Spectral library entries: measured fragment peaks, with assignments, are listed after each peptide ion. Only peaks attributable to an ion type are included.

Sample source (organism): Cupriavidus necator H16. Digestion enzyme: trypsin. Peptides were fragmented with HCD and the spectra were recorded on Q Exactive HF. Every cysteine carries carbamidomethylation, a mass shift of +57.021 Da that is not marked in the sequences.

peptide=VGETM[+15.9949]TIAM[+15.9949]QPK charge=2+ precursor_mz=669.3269
```
Mz=590.298, RelativeIntensity=100, ann=y5+
Mz=804.427, RelativeIntensity=83, ann=y7+
Mz=244.166, RelativeIntensity=67, ann=y2+
Mz=703.383, RelativeIntensity=51, ann=y6+
Mz=157.097, RelativeIntensity=48, ann=b2+
Mz=526.299, RelativeIntensity=39, ann=y5-CH4SO+
Mz=286.140, RelativeIntensity=21, ann=b3+
Mz=740.432, RelativeIntensity=21, ann=y7-CH4SO+
Mz=786.422, RelativeIntensity=16, ann=y7-H2O+
Mz=102.056, RelativeIntensity=16, ann=imm(E)
Mz=887.471, RelativeIntensity=15, ann=y8-CH4SO+
Mz=951.465, RelativeIntensity=15, ann=y8+
Mz=519.259, RelativeIntensity=15, ann=y4+
Mz=988.521, RelativeIntensity=13, ann=y9-CH4SO+
Mz=1052.518, RelativeIntensity=12, ann=y9+
Mz=610.788, RelativeIntensity=11, ann=y11-H2O++
```
Confidence: confident